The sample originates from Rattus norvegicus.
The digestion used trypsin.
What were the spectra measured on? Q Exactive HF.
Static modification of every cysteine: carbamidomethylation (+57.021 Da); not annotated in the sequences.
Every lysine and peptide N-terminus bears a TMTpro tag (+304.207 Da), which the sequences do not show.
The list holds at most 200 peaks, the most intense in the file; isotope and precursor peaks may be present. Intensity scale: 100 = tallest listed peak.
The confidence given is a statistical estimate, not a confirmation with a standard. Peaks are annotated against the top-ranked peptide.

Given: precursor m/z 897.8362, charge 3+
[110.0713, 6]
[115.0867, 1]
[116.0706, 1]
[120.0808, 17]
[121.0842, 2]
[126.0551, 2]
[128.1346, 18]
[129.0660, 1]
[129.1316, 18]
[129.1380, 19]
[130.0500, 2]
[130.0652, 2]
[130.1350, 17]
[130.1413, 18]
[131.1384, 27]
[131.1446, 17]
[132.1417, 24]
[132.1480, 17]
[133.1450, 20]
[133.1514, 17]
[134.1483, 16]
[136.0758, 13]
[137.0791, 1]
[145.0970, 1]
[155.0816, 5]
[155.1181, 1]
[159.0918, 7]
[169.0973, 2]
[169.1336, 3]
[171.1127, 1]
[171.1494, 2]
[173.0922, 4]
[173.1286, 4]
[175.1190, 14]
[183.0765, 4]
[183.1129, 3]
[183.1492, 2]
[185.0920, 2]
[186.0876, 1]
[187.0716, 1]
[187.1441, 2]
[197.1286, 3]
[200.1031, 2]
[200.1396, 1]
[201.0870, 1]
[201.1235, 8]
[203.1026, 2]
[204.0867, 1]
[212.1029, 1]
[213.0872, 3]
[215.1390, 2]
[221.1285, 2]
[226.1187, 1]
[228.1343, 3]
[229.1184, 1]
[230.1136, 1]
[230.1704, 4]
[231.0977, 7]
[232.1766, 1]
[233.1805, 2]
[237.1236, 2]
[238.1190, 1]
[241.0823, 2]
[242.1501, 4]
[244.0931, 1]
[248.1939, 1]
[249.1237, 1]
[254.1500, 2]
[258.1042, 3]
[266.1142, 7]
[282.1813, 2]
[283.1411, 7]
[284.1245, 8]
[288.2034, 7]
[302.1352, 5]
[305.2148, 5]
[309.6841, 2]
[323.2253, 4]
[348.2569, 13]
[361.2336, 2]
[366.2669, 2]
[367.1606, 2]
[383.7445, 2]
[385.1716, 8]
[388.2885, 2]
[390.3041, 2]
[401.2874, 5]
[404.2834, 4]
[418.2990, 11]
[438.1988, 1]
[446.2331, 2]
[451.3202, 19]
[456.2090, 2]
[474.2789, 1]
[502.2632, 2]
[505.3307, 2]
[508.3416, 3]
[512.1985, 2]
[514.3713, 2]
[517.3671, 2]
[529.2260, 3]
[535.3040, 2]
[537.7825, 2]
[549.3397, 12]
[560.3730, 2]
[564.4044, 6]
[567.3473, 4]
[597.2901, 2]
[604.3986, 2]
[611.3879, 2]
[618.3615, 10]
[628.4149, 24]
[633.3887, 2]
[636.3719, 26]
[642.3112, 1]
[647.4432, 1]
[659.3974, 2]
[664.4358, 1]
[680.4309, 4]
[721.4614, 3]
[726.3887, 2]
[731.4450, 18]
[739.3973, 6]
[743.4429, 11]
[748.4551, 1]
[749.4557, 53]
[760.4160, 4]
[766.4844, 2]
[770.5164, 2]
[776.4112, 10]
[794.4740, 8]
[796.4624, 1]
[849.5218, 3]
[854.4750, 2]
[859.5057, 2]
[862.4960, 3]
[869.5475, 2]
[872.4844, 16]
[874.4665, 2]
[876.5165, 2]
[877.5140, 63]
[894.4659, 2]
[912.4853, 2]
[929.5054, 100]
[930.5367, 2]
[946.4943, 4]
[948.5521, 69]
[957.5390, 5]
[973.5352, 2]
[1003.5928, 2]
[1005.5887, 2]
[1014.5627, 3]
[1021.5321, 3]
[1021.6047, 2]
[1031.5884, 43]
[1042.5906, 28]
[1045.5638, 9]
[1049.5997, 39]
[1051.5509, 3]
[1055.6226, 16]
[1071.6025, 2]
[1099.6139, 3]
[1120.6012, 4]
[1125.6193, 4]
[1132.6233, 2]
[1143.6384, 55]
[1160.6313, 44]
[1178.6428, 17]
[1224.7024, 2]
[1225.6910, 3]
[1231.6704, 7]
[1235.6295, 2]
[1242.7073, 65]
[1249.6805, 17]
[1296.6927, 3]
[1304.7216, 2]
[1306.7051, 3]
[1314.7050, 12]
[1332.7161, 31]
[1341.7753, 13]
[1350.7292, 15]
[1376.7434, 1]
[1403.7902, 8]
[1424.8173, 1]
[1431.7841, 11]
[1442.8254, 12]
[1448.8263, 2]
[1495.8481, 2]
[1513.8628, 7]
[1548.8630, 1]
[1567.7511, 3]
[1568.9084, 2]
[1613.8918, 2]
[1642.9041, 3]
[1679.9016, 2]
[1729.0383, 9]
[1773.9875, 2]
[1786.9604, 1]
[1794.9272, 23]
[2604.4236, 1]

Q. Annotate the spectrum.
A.
  929.5054 y8
  948.5521 b6
  1242.7073 y11
  877.5140 b5
  1143.6384 y10
  749.4557 b4
  1160.6313 b8-H2O
  1031.5884 b7-H2O
  1049.5997 b7
  1332.7161 b10-H2O
  1042.5906 y9
  131.1384 reporter ion
  636.3719 b3
  628.4149 y5
  132.1417 reporter ion
  133.1450 reporter ion
  129.1380 reporter ion
  129.1316 reporter ion
  731.4450 b4-H2O
  128.1346 reporter ion
  130.1413 reporter ion
  132.1480 reporter ion
  130.1350 reporter ion
  133.1514 reporter ion
  1178.6428 b8
  131.1446 reporter ion
  1249.6805 b9
  134.1483 reporter ion
  872.4844 y7
  1350.7292 b10
  175.1190 y1
  1341.7753 y12
  549.3397 b2
  1442.8254 y13
  743.4429 y6
  1431.7841 b11-H2O
  418.2990 b1
  618.3615 b3-H2O
  201.1235 int(SL)
  284.1245 int(ATE-H2O)
  288.2034 y2
  1231.6704 b9-H2O
  231.0977 int(TE)
  1513.8628 y14
  155.0816 int(AT-H2O)
  305.2148 cleaved tag
  401.2874 y3
  302.1352 int(ATE)
  173.1286 int(SL-CO)
  1125.6193 y10-H2O
  242.1501 int(LQ)
  173.0922 int(AT)
  183.0765 int(EA-H2O)
  197.1286 int(TL-H2O)
  213.0872 int(TE-H2O)
  228.1343 int(NL)
  721.4614 a4
  849.5218 a5
  1225.6910 y11-NH3
  1642.9041 y15
  183.1129 int(SL-H2O)
  859.5057 b5-H2O
  912.4853 y8-NH3
  1021.6047 a7
  187.1441 int(TL-CO)
  390.3041 a1
  930.5367 b6-H2O
  854.4750 y7-H2O
  203.1026 int(TE-CO)
  200.1031 int(QA)
  1224.7024 y11-H2O
  514.3713 y4
  1495.8481 y14-H2O
  215.1390 int(TL)
  611.3879 y5-NH3
  201.0870 int(EA)
  1424.8173 y13-H2O
  171.1127 int(LG)
  145.0970 int(AT-CO)
  1548.8630 b12
  187.0716 int(GE)
  200.1396 int(NL-CO)

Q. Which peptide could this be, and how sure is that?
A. LMSLQATEATVVTLGEDNLILR
Match confidence: 0.99

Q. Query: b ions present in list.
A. b1, b2, b3, b4, b5, b6, b7, b8, b9, b10 and b12.

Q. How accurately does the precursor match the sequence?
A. The error is +0.7 ppm relative to the theoretical m/z of 897.8356.

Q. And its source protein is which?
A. Copper-transporting ATPase 2 (Atp7b, Q64535), residues 788 to 809 (other genes whose proteins hold it: 1).